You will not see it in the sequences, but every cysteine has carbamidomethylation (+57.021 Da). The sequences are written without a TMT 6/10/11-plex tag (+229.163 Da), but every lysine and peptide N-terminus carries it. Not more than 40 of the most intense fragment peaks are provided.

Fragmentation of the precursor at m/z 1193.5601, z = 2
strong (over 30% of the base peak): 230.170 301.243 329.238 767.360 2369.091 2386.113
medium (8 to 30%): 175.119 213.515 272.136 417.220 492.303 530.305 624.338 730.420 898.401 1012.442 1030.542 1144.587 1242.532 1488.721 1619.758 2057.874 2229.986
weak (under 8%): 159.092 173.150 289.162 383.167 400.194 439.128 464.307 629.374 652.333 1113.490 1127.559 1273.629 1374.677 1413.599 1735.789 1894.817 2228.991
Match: VYCDMNTENGGWTVIQNR (prob. 99%)
Theoretical neutral mass: 2385.1045 Da
Intensity explained: 89%
Bonds covered: 16 of 17
Source protein: Fibrinogen beta chain (FGB, P02675)
Taxon: Homo sapiens
Measured neutral mass: 2385.106 Da
Residues whose order the peaks leave open: G11-W12
Assigned peaks: 175.12 y(1); 289.16 y(2); 417.22 y(3); 530.31 y(4); 629.37 y(5); 730.42 y(6); 1030.54 y(9); 1144.59 y(10); 1273.63 y(11); 1374.68 y(12); 1488.72 y(13); 1619.76 y(14); 1894.82 y(16); 2057.87 y(17); 329.24 b(1); 492.30 b(2); 652.33 b(3); 767.36 b(4); 898.40 b(5); 1012.44 b(6); 1113.49 b(7); 1242.53 b(8); 1413.60 b(10); 272.14 y(2)-NH3; 400.19 y(3)-NH3; 1127.56 y(10)-NH3; 301.24 a(1); 464.31 a(2); 624.34 a(3); 2386.11 p; 439.13 int(YCD); 159.09 imm. W; 230.17 tag ion

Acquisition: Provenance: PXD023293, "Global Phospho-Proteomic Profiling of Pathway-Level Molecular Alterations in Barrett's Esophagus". Sample: Homo sapiens. Experimental condition: material: esophageal biopsy; multiplexed: Barrett's esophagus, paired adjacent normal and non-Barrett's control biopsies. The protein sample was treated with trypsin for digestion. Mass spectrometer: Q Exactive HF-X. Multiply charged fragments may be listed at their singly charged m/z, since the data were charge-deconvoluted.